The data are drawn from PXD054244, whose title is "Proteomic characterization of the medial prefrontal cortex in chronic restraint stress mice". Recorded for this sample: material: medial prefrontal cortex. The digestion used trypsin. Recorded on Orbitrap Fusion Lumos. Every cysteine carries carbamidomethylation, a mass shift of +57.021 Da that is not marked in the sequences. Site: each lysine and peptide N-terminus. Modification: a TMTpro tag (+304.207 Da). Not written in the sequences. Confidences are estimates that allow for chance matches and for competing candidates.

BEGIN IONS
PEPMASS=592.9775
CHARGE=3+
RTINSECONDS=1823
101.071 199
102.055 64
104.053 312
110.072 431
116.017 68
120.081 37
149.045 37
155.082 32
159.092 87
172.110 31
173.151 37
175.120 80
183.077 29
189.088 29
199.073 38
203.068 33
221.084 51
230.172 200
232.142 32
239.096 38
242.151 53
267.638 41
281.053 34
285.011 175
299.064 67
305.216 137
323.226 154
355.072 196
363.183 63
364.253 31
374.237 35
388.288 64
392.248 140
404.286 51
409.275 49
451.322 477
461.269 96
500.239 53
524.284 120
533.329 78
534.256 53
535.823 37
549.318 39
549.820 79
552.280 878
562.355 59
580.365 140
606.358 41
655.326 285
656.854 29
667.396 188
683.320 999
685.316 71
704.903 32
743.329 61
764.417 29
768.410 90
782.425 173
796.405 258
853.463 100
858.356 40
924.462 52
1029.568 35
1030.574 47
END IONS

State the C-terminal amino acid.
K, that is, lysine.

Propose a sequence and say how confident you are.
SCMLQADSEK [firm]

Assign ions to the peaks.
451.322 y1 +K; 580.365 y2 +E; 667.396 y3 +S; 782.425 y4 +D; 853.463 y5 +A; 392.248 b1 +S; 552.280 b2 +C; 683.320 b3 +M; 796.405 b4 +L; 924.462 b5 +Q; 562.355 y2-H2O; 764.417 y4-H2O; 364.253 a1; 524.284 a2; 655.326 a3; 768.410 a4; 203.068 DS internal; 242.151 LQ internal; 101.071 imm. Q; 102.055 imm. E; 104.053 imm. M; 305.216 whole tag

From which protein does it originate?
Arf-GAP with coiled-coil, ANK repeat and PH domain-containing protein 2 (Acap2, Q6ZQK5), residues 338 to 347 (not unique: other genes encoding it, 1).